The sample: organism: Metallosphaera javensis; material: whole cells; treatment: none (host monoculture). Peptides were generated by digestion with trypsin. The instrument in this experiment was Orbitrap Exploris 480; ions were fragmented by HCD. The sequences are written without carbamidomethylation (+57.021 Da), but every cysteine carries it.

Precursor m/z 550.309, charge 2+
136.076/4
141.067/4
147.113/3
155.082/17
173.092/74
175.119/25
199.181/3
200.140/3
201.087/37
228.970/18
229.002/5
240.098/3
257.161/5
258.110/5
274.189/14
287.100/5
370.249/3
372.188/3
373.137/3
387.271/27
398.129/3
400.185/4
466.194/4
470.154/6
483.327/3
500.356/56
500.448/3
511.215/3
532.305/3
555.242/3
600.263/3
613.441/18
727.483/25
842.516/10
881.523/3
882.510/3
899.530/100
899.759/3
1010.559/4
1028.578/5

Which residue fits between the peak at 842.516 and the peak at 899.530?
The gap is 57.014, which matches glycine (G), residue mass 57.021.

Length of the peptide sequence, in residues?
Number of residues: 10.

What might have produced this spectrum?
AEGDNLLLVR (99%)

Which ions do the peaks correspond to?
m/z 175.12: y1+
m/z 274.19: y2+
m/z 387.27: y3+
m/z 500.36: y4+
m/z 613.44: y5+
m/z 727.48: y6+
m/z 842.52: y7+
m/z 899.53: y8+
m/z 1028.58: y9+
m/z 201.09: b2+
m/z 258.11: b3+
m/z 373.14: b4+
m/z 600.26: b6+
m/z 257.16: y2-NH3+
m/z 370.25: y3-NH3+
m/z 483.33: y4-NH3+
m/z 881.52: y8-H2O+
m/z 882.51: y8-NH3+
m/z 1010.56: y9-H2O+
m/z 240.10: b3-H2O+
m/z 470.15: b5-NH3+
m/z 173.09: a2+
m/z 287.10: internal GDN
m/z 400.19: internal GDNL